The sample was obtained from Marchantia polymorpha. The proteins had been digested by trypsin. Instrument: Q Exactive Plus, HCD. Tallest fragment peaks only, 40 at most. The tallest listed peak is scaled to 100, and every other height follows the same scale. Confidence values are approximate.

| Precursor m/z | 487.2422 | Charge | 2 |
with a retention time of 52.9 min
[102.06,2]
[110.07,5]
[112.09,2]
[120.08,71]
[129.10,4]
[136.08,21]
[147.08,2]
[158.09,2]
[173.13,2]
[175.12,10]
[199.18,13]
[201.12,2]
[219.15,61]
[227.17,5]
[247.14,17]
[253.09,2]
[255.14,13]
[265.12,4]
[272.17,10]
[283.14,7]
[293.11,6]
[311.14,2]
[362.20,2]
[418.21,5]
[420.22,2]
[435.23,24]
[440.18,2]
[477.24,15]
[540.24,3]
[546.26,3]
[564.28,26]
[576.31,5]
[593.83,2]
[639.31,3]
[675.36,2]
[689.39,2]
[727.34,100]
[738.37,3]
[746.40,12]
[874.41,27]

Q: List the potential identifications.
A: VFYEYPR
Estimated probability: 99%

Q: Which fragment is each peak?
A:
ion	m/z
immonium E	102.06
immonium R-NH3	112.09
immonium F	120.08
immonium Y	136.08
y1-NH3	158.09
y1	175.12
a2	219.15
b2	247.14
y2-NH3	255.14
internal YE-CO	265.12
y2	272.17
internal FY-CO	283.14
internal YE	293.11
internal FY	311.14
y3-NH3	418.21
y3	435.23
internal FYE	440.18
y4-H2O	546.26
y4	564.28
y5	727.34
y6	874.41

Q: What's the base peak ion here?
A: The identity of the m/z 727.34 peak is y5: the last 5 residues (YEYPR), charge 1+.